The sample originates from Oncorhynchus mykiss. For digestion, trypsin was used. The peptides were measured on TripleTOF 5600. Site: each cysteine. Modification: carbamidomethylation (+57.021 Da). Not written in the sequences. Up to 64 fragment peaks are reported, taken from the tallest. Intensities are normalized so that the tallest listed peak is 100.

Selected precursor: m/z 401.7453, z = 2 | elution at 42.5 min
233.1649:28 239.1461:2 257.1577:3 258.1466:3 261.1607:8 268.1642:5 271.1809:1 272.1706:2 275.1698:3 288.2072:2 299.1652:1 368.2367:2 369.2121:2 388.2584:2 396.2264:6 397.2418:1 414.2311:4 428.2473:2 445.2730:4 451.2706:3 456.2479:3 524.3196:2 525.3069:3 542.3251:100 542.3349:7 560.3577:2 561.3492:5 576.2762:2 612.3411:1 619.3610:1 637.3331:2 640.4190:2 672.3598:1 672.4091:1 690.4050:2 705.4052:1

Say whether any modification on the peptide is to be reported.
No modification to report.

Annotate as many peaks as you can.
275.1698 [y_2 +QK], 388.2584 [y_3 +L], 445.2730 [y_4 +G], 542.3251 [y_5 +P], 261.1607 [b_2 +FL], 257.1577 [y_2-H2O], 258.1466 [y_2-NH3], 428.2473 [y_4-NH3], 525.3069 [y_5-NH3], 233.1649 [a_2], 268.1642 [int(LPG)]

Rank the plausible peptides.
FLPGLQK [high, 95%]

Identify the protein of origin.
Carboxypeptidase (ctsa, A0A060WYC3), residues 26 to 32; it is shared, with other genes numbering 1.

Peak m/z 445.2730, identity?
That peak, m/z 445.2730, is y_4: the last 4 residues (GLQK), charge 1+.

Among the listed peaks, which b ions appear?
b2.

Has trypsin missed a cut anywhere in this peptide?
Missed cleavages: none.